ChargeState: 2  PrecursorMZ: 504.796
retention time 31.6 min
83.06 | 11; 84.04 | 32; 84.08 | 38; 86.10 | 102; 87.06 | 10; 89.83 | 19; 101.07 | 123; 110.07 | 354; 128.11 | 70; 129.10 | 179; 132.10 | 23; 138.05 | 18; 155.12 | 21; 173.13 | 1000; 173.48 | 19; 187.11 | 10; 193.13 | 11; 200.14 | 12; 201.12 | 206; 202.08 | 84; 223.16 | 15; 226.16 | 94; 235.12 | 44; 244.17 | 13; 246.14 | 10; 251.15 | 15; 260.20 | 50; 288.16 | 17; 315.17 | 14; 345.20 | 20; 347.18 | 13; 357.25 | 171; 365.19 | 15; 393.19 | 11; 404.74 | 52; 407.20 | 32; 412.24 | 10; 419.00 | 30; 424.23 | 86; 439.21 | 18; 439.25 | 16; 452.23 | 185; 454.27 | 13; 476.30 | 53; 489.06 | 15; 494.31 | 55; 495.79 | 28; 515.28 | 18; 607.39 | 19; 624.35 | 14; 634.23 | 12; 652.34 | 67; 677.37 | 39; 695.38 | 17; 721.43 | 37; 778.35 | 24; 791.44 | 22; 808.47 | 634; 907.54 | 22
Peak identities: 84.08 = Imm-K-NH3, 86.10 = Imm-L/I, 87.06 = Imm-N, 110.07 = Imm-H, 132.10 = y1, 173.13 = a2, 187.11 = internal VS, 201.12 = b2, 202.08 = internal SN, 223.16 = internal IH-CO, 226.16 = internal PK, 235.12 = internal HP, 251.15 = internal IH, 260.20 = y2, 288.16 = b3, 315.17 = internal SNI, 357.25 = y3, 365.19 = internal NIH, 404.74 = y7²⁺, 439.25 = b8²⁺, 452.23 = internal SNIH, 454.27 = y8²⁺, 476.30 = y4-H2O, 494.31 = y4, 495.79 = parent-H2O²⁺, 515.28 = b5, 607.39 = y5, 624.35 = a6, 652.34 = b6, 721.43 = y6, 791.44 = y7-NH3, 808.47 = y7, 907.54 = y8
Candidates: {"TVSNIHPKL": "99%"}
Formula: C45H77N13O13
Theoretical neutral mass: 1007.5764 Da
Taxon: Homo sapiens
Neutral mass: 1007.577 Da
Residues the ladder does not order: none

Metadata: Source species: Homo sapiens. Experimental condition: run type: fraction series; strain: SK-N-MC expressing HLA-A*02:01; material: cells; health: Ewing sarcoma; treatment: interferon gamma; dose: 100 IU/mL; time: 24 h; extract: HLA class I peptides (bb7.2 immunoprecipitation); fraction: 4. Digestion protocol: none (no protease). Instrument and fragmentation method: Orbitrap Fusion, HCD.